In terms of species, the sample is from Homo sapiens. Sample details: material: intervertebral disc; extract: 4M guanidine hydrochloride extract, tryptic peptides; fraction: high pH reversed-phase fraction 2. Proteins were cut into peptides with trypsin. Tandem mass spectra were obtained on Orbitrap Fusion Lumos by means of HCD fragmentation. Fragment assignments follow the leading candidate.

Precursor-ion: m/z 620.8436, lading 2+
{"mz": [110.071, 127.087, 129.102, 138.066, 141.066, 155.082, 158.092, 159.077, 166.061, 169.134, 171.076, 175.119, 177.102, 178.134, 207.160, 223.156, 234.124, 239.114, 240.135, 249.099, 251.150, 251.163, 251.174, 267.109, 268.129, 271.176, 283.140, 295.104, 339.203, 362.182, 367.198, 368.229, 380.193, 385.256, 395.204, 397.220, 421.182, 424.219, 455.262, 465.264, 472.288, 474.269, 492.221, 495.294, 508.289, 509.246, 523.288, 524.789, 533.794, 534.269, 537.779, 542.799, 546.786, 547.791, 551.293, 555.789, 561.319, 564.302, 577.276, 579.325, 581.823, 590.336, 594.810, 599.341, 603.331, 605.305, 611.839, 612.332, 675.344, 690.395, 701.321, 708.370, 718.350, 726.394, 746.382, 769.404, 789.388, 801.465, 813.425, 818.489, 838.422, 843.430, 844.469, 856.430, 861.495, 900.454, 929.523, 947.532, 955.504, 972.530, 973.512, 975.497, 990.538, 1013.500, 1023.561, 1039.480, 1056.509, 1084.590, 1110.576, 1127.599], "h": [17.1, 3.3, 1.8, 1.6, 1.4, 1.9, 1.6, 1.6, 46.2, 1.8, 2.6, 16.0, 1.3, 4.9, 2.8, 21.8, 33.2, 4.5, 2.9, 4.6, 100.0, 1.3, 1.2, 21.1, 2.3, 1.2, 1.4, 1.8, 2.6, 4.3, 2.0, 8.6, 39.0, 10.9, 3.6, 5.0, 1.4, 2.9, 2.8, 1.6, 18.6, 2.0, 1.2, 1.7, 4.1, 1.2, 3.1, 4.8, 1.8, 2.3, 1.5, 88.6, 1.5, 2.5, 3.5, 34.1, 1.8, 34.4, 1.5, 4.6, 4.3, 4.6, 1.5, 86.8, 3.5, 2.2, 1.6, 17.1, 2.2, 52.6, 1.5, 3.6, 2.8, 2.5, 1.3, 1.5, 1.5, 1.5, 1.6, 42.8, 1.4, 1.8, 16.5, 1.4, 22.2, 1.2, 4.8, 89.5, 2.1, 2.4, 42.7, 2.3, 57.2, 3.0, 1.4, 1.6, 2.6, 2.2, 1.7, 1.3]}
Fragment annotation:
ion	m/z
immonium H	110.071
y1-NH3	158.092
y1	175.119
a2	223.156
int(HE-CO)	239.114
int(HE-H2O)	249.099
b2	251.150
int(HE)	267.109
y2-NH3	271.176
b3-H2O	362.182
y3-NH3	368.229
b3	380.193
y3	385.256
y4-NH3	455.262
y4	472.288
int(HEK[Carbamyl]A)	509.246
b9-H2O++	524.789
b4-NH3	534.269
b4	551.293
y9-NH3++	555.789
y9++	564.302
b5-NH3	605.305
p-H2O++	611.839
p-NH3++	612.332
y6	690.395
b6	769.404
b7-H2O	838.422
y7-NH3	844.469
b7	856.430
y7	861.495
y8-H2O	972.530
y8-NH3	973.512
y8	990.538
y9-NH3	1110.576
y9	1127.599
Sequences that fit: {"IHEK[Carbamyl]AFSPLR": 0.90}
Modifications: carbamylation on K4; Elemental formula: C56H89N17O15; Calculated monoisotopic mass: 1239.6724 Da; Explained intensity: 52%; Bonds covered: 7 of 9; Protein match: Biglycan (BGN, P21810); Species: Homo sapiens; Neutral mass: 1239.673 Da; Order not fixed by the main ion series: A5-F6, P8-L9